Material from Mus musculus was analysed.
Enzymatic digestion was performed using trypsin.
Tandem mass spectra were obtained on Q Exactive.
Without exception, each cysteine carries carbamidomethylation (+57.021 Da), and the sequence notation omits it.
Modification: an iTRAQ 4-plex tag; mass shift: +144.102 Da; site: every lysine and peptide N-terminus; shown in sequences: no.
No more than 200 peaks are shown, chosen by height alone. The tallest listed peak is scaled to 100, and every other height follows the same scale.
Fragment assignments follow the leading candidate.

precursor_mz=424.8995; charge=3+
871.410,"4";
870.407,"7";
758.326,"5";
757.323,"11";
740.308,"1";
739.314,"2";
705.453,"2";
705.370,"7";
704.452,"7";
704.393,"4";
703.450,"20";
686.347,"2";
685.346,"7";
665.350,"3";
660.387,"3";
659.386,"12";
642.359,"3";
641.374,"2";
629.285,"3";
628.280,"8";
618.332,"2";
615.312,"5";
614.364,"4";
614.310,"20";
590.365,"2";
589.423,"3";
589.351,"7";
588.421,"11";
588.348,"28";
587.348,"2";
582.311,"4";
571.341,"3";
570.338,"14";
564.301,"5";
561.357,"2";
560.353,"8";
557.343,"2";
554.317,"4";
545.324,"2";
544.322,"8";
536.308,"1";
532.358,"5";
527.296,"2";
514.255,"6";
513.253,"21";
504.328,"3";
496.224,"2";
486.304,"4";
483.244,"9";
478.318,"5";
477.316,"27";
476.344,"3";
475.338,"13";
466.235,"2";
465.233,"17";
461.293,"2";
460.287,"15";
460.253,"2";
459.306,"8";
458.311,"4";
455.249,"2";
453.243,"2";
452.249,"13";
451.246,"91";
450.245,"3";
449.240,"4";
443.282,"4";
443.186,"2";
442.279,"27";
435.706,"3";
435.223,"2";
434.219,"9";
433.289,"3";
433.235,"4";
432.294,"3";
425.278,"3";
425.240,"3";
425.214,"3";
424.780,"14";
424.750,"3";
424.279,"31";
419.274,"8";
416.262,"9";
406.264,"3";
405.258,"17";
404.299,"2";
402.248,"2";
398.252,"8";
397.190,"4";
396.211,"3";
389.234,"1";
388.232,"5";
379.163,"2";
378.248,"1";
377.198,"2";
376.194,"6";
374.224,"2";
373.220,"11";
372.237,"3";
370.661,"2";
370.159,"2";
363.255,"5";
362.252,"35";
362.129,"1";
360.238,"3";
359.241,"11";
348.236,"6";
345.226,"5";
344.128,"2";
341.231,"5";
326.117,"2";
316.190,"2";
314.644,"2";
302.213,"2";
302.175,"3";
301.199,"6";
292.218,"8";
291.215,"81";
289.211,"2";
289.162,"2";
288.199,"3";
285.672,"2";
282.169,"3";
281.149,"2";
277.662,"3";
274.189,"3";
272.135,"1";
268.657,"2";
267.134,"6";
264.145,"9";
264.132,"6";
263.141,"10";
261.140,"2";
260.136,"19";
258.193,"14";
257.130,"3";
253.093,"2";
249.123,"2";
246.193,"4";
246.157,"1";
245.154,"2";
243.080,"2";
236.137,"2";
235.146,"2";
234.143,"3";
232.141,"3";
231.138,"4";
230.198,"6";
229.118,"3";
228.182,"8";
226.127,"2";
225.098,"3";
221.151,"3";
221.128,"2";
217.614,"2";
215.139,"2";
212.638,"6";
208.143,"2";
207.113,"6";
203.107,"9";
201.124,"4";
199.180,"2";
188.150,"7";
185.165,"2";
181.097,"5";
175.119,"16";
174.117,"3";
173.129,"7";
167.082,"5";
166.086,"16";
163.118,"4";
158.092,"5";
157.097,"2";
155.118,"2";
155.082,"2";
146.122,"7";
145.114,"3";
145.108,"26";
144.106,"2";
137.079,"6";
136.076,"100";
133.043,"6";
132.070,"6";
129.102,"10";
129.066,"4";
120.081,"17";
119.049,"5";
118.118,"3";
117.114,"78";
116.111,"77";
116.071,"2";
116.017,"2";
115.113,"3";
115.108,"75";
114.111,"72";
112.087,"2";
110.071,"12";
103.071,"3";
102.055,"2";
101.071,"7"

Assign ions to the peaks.
- 291.22: y(1)
- 451.25: y(2)
- 226.13: y(2)++
- 614.31: y(3)
- 685.35: y(4)
- 258.19: b(1)
- 359.24: b(2)
- 460.29: b(3)
- 588.35: b(4)
- 659.39: b(5)
- 274.19: y(1)-NH3
- 433.24: y(2)-H2O
- 434.22: y(2)-NH3
- 217.61: y(2)-NH3++
- 341.23: b(2)-H2O
- 442.28: b(3)-H2O
- 570.34: b(4)-H2O
- 641.37: b(5)-H2O
- 642.36: b(5)-NH3
- 230.20: a(1)
- 432.29: a(3)
- 560.35: a(4)
- 101.07: imm Q
- 133.04: imm C(cam)
- 136.08: imm Y
- 145.11: cleaved tag
- 114.11: reporter
- 115.11: reporter
- 115.11: reporter
- 116.11: reporter
- 117.11: reporter
- 118.12: reporter 13C
- 137.08: imm Y 13C
- 292.22: y(1) 13C
- 435.22: y(2)-NH3 13C
- 443.28: b(3)-H2O 13C
- 452.25: y(2) 13C
- 461.29: b(3) 13C
- 561.36: a(4) 13C
- 571.34: b(4)-H2O 13C
- 589.35: b(4) 13C
- 615.31: y(3) 13C
- 660.39: b(5) 13C
- 686.35: y(4) 13C

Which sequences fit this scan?
LTTQAYCK [99%]

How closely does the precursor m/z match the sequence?
Since the calculated m/z is 424.9002, the error works out to -1.6 ppm.